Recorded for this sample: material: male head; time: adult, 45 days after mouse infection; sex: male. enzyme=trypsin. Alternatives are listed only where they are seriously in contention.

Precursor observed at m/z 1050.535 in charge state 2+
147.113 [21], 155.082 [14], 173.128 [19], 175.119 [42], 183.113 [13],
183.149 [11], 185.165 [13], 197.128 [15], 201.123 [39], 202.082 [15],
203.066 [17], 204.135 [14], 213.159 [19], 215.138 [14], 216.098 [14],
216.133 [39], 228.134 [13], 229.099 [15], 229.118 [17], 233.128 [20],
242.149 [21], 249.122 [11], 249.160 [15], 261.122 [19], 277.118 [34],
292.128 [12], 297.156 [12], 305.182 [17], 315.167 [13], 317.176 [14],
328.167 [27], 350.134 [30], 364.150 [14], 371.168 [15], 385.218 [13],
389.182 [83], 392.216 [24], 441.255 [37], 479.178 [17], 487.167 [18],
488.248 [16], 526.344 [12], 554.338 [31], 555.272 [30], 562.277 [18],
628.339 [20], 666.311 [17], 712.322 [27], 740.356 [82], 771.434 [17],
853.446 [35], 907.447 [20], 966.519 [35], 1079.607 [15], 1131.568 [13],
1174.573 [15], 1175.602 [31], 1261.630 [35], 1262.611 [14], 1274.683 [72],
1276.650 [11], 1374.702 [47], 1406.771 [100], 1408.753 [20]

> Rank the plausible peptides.
SDFESKPMVLLIGQYSTGK
Chance of being right: 0.99

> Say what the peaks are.
147.113 y(1), 204.135 y(2), 305.182 y(3), 392.216 y(4), 555.272 y(5), 740.356 y(7), 853.446 y(8), 966.519 y(9), 1079.607 y(10), 1406.771 y(13), 203.066 b(2), 350.134 b(3), 479.178 b(4), 666.311 y(6)-17, 328.167 int PMV, 364.150 int FES, 441.255 int PMVL, 554.338 int PMVLL

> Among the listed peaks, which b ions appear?
b2, b3 and b4.

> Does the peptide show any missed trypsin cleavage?
It has none.

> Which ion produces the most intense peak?
The m/z 1406.771 peak is y(13), meaning the last 13 residues (PMVLLIGQYSTGK), charge 1+.